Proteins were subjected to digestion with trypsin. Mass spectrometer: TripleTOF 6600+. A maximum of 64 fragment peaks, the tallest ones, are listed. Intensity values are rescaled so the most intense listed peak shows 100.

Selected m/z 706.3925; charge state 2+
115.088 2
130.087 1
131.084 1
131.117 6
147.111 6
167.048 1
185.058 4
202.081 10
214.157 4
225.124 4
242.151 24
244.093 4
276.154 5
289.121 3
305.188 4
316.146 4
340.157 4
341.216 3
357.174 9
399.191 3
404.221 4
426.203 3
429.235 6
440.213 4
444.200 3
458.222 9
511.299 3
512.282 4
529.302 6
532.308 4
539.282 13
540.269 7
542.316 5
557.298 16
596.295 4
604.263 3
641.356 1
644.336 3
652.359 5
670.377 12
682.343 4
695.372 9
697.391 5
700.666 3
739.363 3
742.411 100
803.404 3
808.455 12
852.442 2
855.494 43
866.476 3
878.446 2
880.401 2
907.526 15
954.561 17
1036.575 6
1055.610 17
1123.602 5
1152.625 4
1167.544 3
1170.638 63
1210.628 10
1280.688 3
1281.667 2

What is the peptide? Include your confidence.
#1 LQDTVIPQLQEK (99%)

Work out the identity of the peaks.
147.111 is y1 | 276.154 is y2 | 404.221 is y3 | 742.411 is y6 | 855.494 is y7 | 954.561 is y8 | 1055.610 is y9 | 1170.638 is y10 | 242.151 is b2 | 357.174 is b3 | 458.222 is b4 | 557.298 is b5 | 670.377 is b6 | 130.087 is y1-17 | 1152.625 is y10-18 | 1280.688 is y11-18 | 1281.667 is y11-17 | 225.124 is b2-17 | 340.157 is b3-17 | 440.213 is b4-18 | 539.282 is b5-18 | 540.269 is b5-17 | 652.359 is b6-18 | 214.157 is a2 | 529.302 is a5 | 697.391 is prec-18^2 | 244.093 is internal-QD | 429.235 is internal-DTVI
Probably mixed in: SNSSEVLYNITGK (2+, m/z 706.36): 202.081 is b2 | 532.308 is y5 | 695.372 is y6 | 808.455 is y7 | 880.401 is b8 | 907.526 is y8 | 1036.575 is y9 | 1123.602 is y10 | 1210.628 is y11